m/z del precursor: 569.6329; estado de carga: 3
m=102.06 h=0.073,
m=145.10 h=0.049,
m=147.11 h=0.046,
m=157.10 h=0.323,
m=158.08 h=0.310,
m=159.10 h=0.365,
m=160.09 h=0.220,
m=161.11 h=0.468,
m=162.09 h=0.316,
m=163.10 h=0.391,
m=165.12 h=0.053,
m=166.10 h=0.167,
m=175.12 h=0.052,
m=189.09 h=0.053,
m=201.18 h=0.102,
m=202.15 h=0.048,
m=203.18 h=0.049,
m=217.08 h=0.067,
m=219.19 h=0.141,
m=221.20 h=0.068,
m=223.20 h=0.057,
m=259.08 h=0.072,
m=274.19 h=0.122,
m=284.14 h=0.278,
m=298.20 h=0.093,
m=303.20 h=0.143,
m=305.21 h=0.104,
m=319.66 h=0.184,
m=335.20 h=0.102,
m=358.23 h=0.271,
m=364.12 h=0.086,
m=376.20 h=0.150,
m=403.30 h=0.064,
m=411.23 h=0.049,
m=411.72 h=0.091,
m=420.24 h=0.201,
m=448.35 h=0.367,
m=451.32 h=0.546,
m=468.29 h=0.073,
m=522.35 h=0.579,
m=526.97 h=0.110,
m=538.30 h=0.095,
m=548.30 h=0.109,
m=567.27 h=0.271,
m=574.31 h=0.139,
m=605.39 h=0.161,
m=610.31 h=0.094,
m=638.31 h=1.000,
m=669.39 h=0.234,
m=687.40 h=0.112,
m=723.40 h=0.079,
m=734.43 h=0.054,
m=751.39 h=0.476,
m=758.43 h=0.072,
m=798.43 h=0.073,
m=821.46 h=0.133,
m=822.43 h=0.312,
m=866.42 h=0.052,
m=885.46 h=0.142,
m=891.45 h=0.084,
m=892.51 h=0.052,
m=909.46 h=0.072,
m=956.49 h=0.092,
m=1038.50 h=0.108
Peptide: (itraq8)-DM(ox)ALASEM(ox)AK(itraq8), probability 0.99
PTMs: an iTRAQ 8-plex tag on the N-terminus, oxidation on M2, oxidation on M8 and an iTRAQ 8-plex tag on K10 | Monoisotopic mass: 1705.8840 Da | Precursor mass error: -4.2 ppm | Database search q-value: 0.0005 | Species: Phaeodactylum tricornutum | Residues the ladder does not order: none
Fragment annotation:
* 451.32 = y1
* 522.35 = y2
* 669.39 = y3
* 335.20 = y3^2
* 798.43 = y4
* 885.46 = y5
* 956.49 = y6
* 420.24 = b1
* 567.27 = b2
* 638.31 = b3
* 751.39 = b4
* 822.43 = b5
* 909.46 = b6
* 1038.50 = b7
* 605.39 = y3-CH4SO
* 303.20 = y3-CH4SO^2
* 734.43 = y4-CH4SO
* 821.46 = y5-CH4SO
* 892.51 = y6-CH4SO
* 574.31 = b3-CH4SO
* 687.40 = b4-CH4SO
* 758.43 = b5-CH4SO
* 891.45 = b6-H2O
* 610.31 = a3
* 723.40 = a4
* 548.30 = prec-CH4SO^3
* 364.12 = int(SEM(ox))
* 102.06 = imm. E
* 305.21 = cleaved tag

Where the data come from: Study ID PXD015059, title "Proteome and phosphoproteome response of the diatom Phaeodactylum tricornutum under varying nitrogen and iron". The material is from Phaeodactylum tricornutum. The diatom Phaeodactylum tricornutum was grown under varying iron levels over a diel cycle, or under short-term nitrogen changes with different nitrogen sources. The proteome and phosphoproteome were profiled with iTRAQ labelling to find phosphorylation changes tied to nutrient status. Digestion protease: trypsin. The peptides were measured on LTQ Orbitrap Velos.